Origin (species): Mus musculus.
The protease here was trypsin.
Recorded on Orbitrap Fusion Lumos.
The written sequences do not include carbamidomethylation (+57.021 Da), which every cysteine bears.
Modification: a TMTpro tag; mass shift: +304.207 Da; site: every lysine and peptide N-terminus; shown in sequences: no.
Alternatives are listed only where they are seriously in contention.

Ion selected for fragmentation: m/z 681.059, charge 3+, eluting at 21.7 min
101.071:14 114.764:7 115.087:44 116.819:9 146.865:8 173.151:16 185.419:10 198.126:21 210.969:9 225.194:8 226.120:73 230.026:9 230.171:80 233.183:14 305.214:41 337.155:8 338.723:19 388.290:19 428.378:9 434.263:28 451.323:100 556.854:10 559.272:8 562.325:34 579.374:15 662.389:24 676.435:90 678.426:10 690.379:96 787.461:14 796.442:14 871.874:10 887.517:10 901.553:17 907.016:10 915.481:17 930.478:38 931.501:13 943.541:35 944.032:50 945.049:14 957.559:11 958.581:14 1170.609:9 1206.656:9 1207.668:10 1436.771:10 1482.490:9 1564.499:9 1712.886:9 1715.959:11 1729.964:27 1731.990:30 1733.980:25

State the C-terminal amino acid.
Lysine, K.

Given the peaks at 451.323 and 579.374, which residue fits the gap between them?
The gap is 128.051, which matches glutamine (Q), residue mass 128.059.

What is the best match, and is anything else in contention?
{"EQQPQPQPQPQK": "90%"}

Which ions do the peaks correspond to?
101.071 Q immonium
338.723 y3++
434.263 b1
451.323 y1
562.325 b2
579.374 y2
662.389 a3
676.435 y3
690.379 b3
787.461 y4-NH3
901.553 y5
915.481 b5

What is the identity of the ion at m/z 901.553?
The ion at m/z 901.553 is y5, corresponding to the last 5 residues (PQPQK), charge 1+.

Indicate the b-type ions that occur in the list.
b1, b2, b3 and b5.